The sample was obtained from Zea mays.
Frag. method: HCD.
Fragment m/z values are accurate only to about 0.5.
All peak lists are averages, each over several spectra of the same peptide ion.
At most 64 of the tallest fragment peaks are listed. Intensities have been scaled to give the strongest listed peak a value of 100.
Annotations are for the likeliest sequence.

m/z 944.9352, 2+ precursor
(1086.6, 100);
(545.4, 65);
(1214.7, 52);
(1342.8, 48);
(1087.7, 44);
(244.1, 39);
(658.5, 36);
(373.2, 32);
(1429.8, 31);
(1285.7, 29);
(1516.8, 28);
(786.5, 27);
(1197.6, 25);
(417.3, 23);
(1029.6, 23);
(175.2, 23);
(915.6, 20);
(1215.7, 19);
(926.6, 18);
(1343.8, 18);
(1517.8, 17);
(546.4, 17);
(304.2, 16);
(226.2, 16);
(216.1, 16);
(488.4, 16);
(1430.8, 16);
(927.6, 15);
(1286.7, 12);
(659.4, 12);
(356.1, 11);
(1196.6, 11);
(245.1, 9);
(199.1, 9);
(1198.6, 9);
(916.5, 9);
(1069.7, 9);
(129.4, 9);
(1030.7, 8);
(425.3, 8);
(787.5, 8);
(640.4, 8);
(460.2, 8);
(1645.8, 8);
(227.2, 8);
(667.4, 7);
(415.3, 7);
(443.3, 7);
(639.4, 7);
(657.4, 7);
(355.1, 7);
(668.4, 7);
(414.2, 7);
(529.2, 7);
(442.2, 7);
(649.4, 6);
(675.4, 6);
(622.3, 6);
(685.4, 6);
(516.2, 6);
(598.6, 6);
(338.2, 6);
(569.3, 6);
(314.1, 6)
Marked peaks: y1 = 175.2, a2 = 216.1, b2-H2O = 226.2, b2 = 244.1, y2 = 304.2, b3-H2O = 355.1, b3-NH3 = 356.1, b3 = 373.2, y3 = 417.3, b4-H2O = 442.2, b4-NH3 = 443.3, b4 = 460.2, y4 = 488.4, b5-H2O = 529.2, y5 = 545.4, y5 13C = 546.4, y6-H2O = 640.4, b7-H2O = 657.4, y6 = 658.5, y6 13C = 659.4, b7 = 675.4, y7 = 786.5, y7 13C = 787.5, y8 = 915.6, y8 13C = 916.5, y9 = 1029.6, y9 13C = 1030.7, y10-NH3 = 1069.7, y10 = 1086.6, y10 13C = 1087.7, y11-H2O = 1196.6, y11-NH3 = 1197.6, y11-NH3 13C = 1198.6, y11 = 1214.7, y11 13C = 1215.7, y12 = 1285.7, y12 13C = 1286.7, y13 = 1342.8, y13 13C = 1343.8, y14 = 1429.8, y14 13C = 1430.8, y15 = 1516.8, y15 13C = 1517.8, y16 = 1645.8
First choice: NEESSGAQGNEQLGALER (confidence 99%)
Monoisotopic mass: 1887.8559 Da | Explained intensity: 85% | Cleavages seen: 16 of 17 | Residues whose order the peaks leave open: N1-E2